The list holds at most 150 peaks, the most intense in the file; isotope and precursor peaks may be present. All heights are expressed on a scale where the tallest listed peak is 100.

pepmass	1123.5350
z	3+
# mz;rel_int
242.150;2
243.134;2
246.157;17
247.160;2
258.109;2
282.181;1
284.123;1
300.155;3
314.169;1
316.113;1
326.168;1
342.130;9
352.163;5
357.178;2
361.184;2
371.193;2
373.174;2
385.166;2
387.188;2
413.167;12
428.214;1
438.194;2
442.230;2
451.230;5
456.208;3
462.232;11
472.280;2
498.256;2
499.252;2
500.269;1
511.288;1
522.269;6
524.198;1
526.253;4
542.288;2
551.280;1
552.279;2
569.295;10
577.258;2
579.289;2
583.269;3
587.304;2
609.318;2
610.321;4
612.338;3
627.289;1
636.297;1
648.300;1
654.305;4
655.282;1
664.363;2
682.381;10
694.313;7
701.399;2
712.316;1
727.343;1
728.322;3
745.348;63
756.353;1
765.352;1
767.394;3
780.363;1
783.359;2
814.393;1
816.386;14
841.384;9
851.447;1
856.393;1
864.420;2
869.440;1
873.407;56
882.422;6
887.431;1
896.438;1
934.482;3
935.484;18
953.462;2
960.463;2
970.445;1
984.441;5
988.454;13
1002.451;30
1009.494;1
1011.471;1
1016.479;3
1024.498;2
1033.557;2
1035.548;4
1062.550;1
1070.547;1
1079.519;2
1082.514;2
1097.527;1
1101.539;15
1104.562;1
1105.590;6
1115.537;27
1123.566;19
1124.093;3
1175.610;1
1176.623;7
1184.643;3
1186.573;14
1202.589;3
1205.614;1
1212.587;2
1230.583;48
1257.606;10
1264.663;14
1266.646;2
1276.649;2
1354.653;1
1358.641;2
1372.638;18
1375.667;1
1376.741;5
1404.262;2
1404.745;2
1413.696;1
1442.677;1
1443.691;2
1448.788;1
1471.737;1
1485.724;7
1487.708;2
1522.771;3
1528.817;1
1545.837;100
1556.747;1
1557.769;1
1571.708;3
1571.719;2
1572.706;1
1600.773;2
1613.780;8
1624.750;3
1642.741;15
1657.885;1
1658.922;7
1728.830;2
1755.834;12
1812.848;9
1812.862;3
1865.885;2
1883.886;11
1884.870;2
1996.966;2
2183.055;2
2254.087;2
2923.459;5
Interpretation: DVHVAGDFFLEPDEALGAIDAALEGAPADTDAR 99%
Modifications: none
Elemental formula: C147H222N38O53
Calculated monoisotopic mass: 3367.5844 Da
Mass error: -0.4 ppm
Explained intensity: 59%
Species: Streptomyces rimosus
Order taken from the database: D1-H3, P12-E14, A32-R33
Interpreted peaks: 745.348 y7 | 873.407 y9 | 1230.583 b11 | 1002.451 y10 | 1115.537 y11 | 1372.638 y14 | 246.157 y2 | 1101.539 b10 | 1642.741 b15 | 1186.573 y12 | 816.386 y8 | 988.454 b9 | 1755.834 b16 | 413.167 PDEA internal | 1883.886 b18 | 462.232 y4 | 1257.606 y13 | 841.384 b8 | 342.130 EPD internal | 1812.848 b17 | 1613.780 y17 | 694.313 b7 | 1485.724 y15 | 522.269 b5 | 451.230 b4 | 352.163 b3 | 984.441 y10-18 | 526.253 PDEAL internal | 300.155 AID internal | 1571.708 b14 | 583.269 PDEALG internal | 1202.589 a11 | 728.322 y7-17 | 960.463 a9 | 577.258 y5 | 371.193 EALG internal | 2254.087 b22 | 258.109 DAA internal | 357.178 GAID internal | 579.289 b6 | 243.134 LE internal | 373.174 y7^2 | 242.150 ALG internal | 1865.885 b18-18 | 1996.966 b19 | 361.184 y3 | 247.160 y2 M+1 | 727.343 y7-18 | 1572.706 b14 M+1 | 1097.527 y11-18 | 284.123 PAD internal | 648.300 y6 | 970.445 b9-18 | 316.113 DEA internal | 1556.747 y16

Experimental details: Source species: Streptomyces rimosus subsp. rimosus. Sample conditions: material: cells. Digestion: trypsin. These spectra were measured on Q Exactive HF. The peak lists were processed by MaxQuant, which moves fragments of known charge to their 1+ m/z.